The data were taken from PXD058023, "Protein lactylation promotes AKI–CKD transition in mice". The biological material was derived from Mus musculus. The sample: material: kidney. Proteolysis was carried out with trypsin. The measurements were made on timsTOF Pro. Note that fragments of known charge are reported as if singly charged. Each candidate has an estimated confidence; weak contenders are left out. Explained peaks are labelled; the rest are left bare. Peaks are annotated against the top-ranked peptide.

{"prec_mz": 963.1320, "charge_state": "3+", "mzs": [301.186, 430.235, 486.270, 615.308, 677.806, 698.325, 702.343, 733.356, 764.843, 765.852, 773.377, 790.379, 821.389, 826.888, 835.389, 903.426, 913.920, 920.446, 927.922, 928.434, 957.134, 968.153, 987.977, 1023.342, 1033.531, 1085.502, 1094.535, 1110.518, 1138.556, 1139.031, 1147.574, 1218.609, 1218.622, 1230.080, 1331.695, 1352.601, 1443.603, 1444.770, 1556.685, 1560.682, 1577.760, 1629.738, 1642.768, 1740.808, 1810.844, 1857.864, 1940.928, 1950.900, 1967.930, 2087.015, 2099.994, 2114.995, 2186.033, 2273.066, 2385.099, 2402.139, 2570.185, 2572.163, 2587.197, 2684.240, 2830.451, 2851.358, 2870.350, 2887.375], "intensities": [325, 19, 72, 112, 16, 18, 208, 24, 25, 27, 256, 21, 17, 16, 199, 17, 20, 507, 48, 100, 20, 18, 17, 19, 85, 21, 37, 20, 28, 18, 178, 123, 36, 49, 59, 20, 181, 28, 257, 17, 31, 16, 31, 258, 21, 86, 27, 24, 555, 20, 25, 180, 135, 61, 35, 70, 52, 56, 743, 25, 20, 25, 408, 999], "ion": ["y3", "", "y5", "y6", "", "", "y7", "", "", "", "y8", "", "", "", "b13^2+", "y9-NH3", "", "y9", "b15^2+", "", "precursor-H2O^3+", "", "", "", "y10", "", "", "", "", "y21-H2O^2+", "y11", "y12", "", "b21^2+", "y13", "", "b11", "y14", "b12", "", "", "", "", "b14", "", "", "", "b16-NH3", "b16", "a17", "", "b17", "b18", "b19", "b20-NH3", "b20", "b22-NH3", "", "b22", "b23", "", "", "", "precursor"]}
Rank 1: YSQK[hydroxyisobutyryl]YHDFGC[Carbamidomethyl]ALLANLFASEGQPGK
Certainty: 75%
Neutral mass: 2886.374 Da